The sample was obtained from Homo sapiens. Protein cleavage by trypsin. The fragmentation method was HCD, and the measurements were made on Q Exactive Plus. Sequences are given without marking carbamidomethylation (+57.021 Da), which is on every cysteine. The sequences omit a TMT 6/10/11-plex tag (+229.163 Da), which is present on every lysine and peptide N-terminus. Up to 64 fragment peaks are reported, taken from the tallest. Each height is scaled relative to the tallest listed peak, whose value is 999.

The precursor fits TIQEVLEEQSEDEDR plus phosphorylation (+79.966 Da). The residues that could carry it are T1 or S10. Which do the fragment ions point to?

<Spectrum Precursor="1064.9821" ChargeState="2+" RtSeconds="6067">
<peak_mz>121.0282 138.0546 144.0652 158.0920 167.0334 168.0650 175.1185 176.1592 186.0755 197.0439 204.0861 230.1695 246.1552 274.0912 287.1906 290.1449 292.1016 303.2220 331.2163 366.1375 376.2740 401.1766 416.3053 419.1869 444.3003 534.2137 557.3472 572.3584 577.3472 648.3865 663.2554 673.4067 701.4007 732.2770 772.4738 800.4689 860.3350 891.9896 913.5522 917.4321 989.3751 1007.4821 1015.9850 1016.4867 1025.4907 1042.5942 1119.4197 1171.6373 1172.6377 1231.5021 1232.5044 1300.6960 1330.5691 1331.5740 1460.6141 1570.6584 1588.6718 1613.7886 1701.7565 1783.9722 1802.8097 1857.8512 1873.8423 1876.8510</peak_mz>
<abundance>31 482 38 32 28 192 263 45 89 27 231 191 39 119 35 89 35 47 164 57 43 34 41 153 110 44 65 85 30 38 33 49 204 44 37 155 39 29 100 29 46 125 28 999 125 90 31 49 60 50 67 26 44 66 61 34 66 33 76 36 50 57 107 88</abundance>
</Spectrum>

Fits S10, not T1: b1 at 331.2163, b4 at 701.4007 and b5 at 800.4689. The modification is placed on S10, which gives TIQEVLEEQS(ph)EDEDR.

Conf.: 99%
Fragment ions:
ion	m/z
y1-NH3	158.0920
y1	175.1185
intact tag	230.1695
y2	290.1449
a1	303.2220
b1	331.2163
y3-H2O	401.1766
a2	416.3053
y3	419.1869
b2	444.3003
y4	534.2137
b3	572.3584
y5	663.2554
a4	673.4067
b4	701.4007
y6-H3PO4	732.2770
a5	772.4738
b5	800.4689
y7-H3PO4	860.3350
b6	913.5522
y8-H3PO4	989.3751
p-H3PO4(2+)	1015.9850
b7	1042.5942
b8	1171.6373
b8 isotope	1172.6377
y10-H3PO4	1231.5021
y10-H3PO4 isotope	1232.5044
y11-H3PO4	1330.5691
y11-H3PO4 isotope	1331.5740